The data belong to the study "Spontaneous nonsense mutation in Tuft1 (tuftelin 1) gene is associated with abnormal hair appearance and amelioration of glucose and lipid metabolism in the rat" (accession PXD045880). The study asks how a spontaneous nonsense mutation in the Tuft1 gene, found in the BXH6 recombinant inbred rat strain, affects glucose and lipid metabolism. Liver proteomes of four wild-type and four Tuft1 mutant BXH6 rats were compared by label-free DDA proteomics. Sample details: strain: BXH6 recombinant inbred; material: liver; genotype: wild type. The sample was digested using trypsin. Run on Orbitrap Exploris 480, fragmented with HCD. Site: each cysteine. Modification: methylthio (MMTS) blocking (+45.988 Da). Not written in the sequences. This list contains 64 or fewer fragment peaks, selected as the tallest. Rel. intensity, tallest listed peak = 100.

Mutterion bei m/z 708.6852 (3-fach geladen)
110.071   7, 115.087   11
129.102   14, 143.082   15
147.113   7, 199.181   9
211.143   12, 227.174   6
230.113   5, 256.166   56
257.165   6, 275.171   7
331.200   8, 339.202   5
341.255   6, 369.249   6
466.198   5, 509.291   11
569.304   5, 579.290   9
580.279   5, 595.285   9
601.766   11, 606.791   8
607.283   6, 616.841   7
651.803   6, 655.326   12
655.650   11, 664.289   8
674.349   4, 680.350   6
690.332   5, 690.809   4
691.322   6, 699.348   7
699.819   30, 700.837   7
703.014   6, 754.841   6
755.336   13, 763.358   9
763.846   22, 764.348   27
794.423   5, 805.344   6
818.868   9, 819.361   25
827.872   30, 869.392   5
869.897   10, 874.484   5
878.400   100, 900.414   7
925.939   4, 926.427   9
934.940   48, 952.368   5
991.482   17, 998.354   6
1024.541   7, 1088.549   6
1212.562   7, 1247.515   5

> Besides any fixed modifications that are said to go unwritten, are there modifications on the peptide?
No, none.

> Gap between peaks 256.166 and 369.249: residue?
The two peaks differ by 113.083; this matches leucine or isoleucine (L/I), residue mass 113.084.

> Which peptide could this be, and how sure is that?
AALLTQQADSSEDREPHQK
Reliability: very strong
Could also be: none in contention

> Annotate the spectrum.
y1 +K 147.113
y2 +Q 275.171
y6 794.423
y10 1212.562
y12^2+ +AD 699.819
y13^2+ +Q 763.846
y14^2+ +Q 827.872
y15^2+ +T 878.400
y16^2+ +L 934.940
y17^2+ +L 991.482
b2 +AA 143.082
b3 +L 256.166
b4 +L 369.249
y1-H2O 129.102
y12-H2O^2+ 690.809
y13-H2O^2+ 754.841
y13-NH3^2+ 755.336
y14-H2O^2+ 818.868
y14-NH3^2+ 819.361
y15-H2O^2+ 869.392
y16-H2O^2+ 925.939
y16-NH3^2+ 926.427
a2 115.087
a4 341.255
int. LL-CO 199.181
int. LL 227.174
int. TQ 230.113
immonium H 110.071
y13^2+ isotope 764.348

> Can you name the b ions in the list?
b2, b3 and b4.